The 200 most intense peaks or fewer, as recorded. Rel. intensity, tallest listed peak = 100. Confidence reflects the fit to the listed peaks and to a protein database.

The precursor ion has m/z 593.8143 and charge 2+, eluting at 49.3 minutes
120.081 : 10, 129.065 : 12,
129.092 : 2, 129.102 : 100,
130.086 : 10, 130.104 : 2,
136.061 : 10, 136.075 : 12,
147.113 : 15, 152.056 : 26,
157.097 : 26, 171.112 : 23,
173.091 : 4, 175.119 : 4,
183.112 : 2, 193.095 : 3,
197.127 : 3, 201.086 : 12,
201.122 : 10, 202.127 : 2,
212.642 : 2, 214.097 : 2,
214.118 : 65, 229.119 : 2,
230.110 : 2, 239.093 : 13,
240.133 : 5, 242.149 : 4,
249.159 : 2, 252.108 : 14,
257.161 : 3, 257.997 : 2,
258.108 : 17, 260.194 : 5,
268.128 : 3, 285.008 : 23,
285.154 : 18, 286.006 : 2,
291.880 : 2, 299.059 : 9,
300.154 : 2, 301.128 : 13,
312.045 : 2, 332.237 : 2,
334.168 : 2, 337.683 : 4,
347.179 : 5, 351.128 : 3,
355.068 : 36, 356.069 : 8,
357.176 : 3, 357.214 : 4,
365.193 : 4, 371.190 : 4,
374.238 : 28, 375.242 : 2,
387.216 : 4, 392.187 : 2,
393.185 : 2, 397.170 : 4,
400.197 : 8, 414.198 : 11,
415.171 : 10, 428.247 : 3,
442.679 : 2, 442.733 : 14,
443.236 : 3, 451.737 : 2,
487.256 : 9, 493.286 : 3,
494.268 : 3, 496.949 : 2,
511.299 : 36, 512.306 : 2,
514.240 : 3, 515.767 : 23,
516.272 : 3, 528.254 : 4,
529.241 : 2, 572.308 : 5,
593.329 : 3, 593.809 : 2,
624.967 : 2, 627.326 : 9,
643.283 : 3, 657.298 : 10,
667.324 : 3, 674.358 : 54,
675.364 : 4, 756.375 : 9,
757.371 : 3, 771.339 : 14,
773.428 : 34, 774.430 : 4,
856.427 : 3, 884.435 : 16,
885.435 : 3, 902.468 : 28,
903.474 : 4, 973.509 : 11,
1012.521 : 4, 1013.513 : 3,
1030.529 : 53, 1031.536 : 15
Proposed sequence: [Carbamyl]-IGAEVYHNLK
P(correct): 85%
Close rivals: n/a
PTMs: carbamylation on the N-terminus
Molecular formula: C53H83N15O16
Monoisotopic mass: 1185.6142 Da
Error: -0.1 ppm
Explained intensity: 70%
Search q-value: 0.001
From protein: Alpha-enolase (ENO1, P06733)
Taxon: Homo sapiens
Neutral mass: 1185.614 Da
Stretches of unproven order: none
Explained peaks:
GA internal: 129.065
a1: 129.102
y1-NH3: 130.086
a1 iso1: 130.104
Imm-Y: 136.075
y1: 147.113
b1: 157.097
AE-CO internal: 173.091
AE internal: 201.086
EV-CO internal: 201.122
EV-CO internal iso1: 202.127
b2: 214.118
EV internal: 229.119
HN internal: 252.108
a3: 257.161
GAE internal: 258.108
y2: 260.194
b3: 285.154
AEV internal: 300.154
YH internal: 301.128
y5^2: 337.683
GAEV internal: 357.176
y3-NH3: 357.214
HNL internal: 365.193
y3: 374.238
y3 iso1: 375.242
y6^2: 387.216
VYH internal: 400.197
b4: 414.198
YHN internal: 415.171
y7-H2O^2: 442.733
y7-H2O^2 iso1: 443.236
y7^2: 451.737
y8^2: 487.256
y4-H2O: 493.286
y4-NH3: 494.268
y4: 511.299
y4 iso1: 512.306
VYHN internal: 514.240
y9^2: 515.767
y9^2 iso1: 516.272
YHNL internal: 528.254
EVYH internal: 529.241
prec^2: 593.809
y5: 674.358
y5 iso1: 675.364
y6: 773.428
y6 iso1: 774.430
y7: 902.468
y7 iso1: 903.474
y8: 973.509
y9-H2O: 1012.521
y9: 1030.529
y9 iso1: 1031.536

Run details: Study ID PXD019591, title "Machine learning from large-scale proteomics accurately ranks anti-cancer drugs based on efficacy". Organism(s): Homo sapiens. Recorded for this sample: material: cancer cell line. Peptides were generated by digestion with trypsin. The peptide ions were fragmented by HCD; the mass spectrometer was Q Exactive Plus.